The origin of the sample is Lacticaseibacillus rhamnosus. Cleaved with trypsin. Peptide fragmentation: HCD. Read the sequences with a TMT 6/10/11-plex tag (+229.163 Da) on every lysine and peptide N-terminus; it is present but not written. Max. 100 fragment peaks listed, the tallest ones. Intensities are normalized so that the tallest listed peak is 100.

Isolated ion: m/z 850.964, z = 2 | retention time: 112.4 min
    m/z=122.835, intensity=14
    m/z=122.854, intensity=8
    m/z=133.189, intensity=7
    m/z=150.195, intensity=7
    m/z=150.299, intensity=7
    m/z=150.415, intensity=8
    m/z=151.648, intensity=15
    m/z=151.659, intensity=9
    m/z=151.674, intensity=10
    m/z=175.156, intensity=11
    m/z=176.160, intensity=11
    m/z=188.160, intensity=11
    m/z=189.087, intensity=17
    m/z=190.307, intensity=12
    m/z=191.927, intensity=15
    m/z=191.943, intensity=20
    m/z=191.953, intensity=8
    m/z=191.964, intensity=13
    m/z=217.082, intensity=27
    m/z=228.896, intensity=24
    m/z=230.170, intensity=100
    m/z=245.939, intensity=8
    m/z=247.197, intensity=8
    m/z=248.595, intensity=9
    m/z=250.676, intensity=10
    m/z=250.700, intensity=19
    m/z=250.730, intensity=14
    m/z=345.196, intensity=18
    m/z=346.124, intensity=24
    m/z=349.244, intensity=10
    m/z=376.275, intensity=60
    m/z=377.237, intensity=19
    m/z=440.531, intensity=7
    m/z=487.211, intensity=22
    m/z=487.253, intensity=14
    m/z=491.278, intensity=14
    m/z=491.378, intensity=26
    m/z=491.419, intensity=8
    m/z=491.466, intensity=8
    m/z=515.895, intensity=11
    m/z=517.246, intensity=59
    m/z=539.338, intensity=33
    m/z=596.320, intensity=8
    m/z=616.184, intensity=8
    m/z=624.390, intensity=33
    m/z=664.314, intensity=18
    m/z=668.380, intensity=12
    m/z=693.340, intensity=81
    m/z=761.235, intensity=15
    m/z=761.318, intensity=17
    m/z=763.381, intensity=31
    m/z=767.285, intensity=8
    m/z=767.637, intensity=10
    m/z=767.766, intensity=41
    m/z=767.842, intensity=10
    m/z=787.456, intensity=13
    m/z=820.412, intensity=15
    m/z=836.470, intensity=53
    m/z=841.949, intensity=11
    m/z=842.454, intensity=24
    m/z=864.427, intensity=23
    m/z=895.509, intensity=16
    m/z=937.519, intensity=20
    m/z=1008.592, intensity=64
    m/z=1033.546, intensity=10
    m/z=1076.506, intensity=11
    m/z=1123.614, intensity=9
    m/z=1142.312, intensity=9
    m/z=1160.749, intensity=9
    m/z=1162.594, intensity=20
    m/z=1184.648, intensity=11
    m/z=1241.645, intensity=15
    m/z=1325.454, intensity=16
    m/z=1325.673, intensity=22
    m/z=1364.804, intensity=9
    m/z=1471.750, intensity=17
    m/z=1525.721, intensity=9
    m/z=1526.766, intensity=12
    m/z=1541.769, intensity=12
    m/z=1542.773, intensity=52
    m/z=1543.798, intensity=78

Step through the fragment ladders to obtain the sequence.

Given a precursor m/z of 850.964 and a charge of 2+, the neutral mass equals 1699.913 Da.

y series from the C-terminal end, starting value H2O + H+ (19.018):
y1 376.275: +357.257 = K(+229.16)
y2 539.338: +163.063 = Y
y3 668.380: +129.042 = E
y5 895.509: +227.129 = a gap that fits A + R, or L/I + N, or Q + V (order open)
y6 1008.592: +113.083 = L/I
y7 1123.614: +115.022 = D
Difference between MH+ and the last y ion: 577.31 = a stretch that the mass alone does not identify

b ions read from the N-terminal end; the starting point is a proton (1.007):
b1 377.237: +376.230 = F with the terminal +229.16
b2 491.278: +114.041 = N
b4 693.340: +202.062 = a gap that fits A + M, or C + V, or D + S (order open)
b(n) 1033.546: +340.206 = a stretch that the mass alone does not identify
b(n) 1162.594: +129.048 = E
Beyond the last b ion, up to the whole peptide (MH+, less water): 520.32 = a gap that fits K(+229.16) + Y (order open)

The complement of y 1123.614 lies 87.04 from b 491.278: S

Partial sequence: FNSDL<227.129>EYK. Mass does not tell L from I, so L stands for either.

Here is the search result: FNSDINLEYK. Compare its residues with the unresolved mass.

NL accounts for the 227.129 gap (calc. 227.127).
Calculated mass 1699.919 Da; observed 1699.913 Da.

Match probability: 0.99
Fragment ions: 230.17 tag ion | 349.24 a1 | 376.28 y1 | 377.24 b1 | 491.28 b2 | 539.34 y2 | 668.38 y3 | 693.34 b4 | 842.45 p-17^2 | 895.51 y5 | 1008.59 y6 | 1033.55 b7 | 1123.61 y7 | 1162.59 b8